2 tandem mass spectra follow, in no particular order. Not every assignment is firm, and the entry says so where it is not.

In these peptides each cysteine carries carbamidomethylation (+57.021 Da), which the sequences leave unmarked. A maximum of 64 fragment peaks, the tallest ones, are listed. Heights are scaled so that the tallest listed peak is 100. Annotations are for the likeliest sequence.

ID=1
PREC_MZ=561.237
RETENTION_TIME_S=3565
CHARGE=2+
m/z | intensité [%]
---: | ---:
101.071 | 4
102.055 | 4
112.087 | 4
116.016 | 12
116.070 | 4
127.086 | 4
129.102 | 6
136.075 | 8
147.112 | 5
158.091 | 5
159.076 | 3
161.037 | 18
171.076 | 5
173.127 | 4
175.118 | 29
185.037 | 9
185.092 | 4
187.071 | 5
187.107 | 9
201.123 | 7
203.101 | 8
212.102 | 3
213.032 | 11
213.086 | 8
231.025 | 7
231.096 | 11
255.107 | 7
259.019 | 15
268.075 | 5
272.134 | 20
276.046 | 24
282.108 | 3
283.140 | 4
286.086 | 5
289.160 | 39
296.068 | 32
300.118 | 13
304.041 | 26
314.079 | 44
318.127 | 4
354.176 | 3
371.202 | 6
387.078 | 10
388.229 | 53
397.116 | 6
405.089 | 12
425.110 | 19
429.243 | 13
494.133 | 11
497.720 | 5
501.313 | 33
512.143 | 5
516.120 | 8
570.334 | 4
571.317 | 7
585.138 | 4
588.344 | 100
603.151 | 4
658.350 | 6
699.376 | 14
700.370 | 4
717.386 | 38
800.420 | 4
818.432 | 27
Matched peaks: no assignments
Leading candidate: unidentified

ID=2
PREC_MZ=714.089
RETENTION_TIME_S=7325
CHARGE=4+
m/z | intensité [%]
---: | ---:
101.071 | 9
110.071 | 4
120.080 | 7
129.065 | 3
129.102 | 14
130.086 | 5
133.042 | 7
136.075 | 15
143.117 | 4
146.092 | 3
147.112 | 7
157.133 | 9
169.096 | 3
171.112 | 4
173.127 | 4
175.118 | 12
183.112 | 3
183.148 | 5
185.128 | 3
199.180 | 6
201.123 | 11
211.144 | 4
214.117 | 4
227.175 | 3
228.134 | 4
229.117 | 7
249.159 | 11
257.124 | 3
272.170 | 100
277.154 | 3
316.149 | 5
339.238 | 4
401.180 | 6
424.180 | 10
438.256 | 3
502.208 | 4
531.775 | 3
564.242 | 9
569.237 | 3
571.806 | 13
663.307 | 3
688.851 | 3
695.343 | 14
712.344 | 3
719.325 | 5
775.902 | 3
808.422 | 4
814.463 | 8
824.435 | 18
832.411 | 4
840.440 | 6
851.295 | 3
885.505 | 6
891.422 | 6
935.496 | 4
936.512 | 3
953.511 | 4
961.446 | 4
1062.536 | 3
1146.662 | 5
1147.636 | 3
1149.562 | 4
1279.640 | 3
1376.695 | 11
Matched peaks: 175.118 y1; 272.170 y2; 695.343 y6; 808.422 y7; 936.512 y8; 1146.662 y10; 775.902 y13 2+; 824.435 y14 2+; 214.117 b2; 851.295 b7; 339.238 internal-PLK; 424.180 internal-PPND; 502.208 internal-PPCF; 712.344 internal-PPCFPL; 101.071 imm Q; 120.080 imm F; 133.042 imm C(cam)
Leading candidate: VNCETSCVQQPPCFPLKIPPNDPR
Chance of being right: 90%
Other possibilities: none found
Mods: only the fixed ones
Calculated monoisotopic mass: 2852.3408 Da
Share of listed intensity explained: 45%

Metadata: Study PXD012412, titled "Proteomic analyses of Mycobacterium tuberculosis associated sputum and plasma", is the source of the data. The study's record names Mycobacterium tuberculosis and Homo sapiens. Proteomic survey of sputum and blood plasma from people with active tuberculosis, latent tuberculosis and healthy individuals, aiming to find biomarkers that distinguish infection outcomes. Digestion enzyme: trypsin. The instrument in this experiment was Q Exactive; ions were fragmented by HCD.